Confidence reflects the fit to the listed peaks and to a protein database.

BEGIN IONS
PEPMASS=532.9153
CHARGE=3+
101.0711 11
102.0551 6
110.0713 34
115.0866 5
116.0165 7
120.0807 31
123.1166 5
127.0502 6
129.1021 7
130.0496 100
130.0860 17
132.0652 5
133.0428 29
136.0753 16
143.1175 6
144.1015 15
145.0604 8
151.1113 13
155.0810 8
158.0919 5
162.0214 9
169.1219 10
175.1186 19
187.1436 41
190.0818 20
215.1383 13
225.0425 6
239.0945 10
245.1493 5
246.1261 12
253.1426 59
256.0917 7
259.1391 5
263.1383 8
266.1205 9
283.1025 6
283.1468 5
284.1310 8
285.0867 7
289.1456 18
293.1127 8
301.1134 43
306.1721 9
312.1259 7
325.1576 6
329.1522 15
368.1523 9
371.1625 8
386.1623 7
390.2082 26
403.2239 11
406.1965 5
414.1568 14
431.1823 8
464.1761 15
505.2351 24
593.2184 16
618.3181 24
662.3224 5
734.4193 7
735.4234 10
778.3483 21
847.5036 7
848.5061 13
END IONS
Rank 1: [Carbamidomethyl]-DQYELLC[Carbamidomethyl]LDNTR 70%
Observed mass: 1595.724 Da
Fragment annotation: 101.0711 [Q immonium], 102.0551 [E immonium], 133.0428 [C(cam) immonium], 136.0753 [Y immonium], 145.0604 [a1], 158.0919 [y1-NH3], 175.1186 [y1], 259.1391 [y2-NH3], 283.1025 [b2-H2O], 301.1134 [b2], 390.2082 [y3], 406.1965 [internal YEL], 464.1761 [b3], 505.2351 [y4], 593.2184 [b4], 618.3181 [y5], 778.3483 [y6]

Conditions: Sample source (organism): Rattus norvegicus. Conditions of this sample: method: nanoLC-MS/MS, data-dependent acquisition, label-free. Digestion protease: trypsin.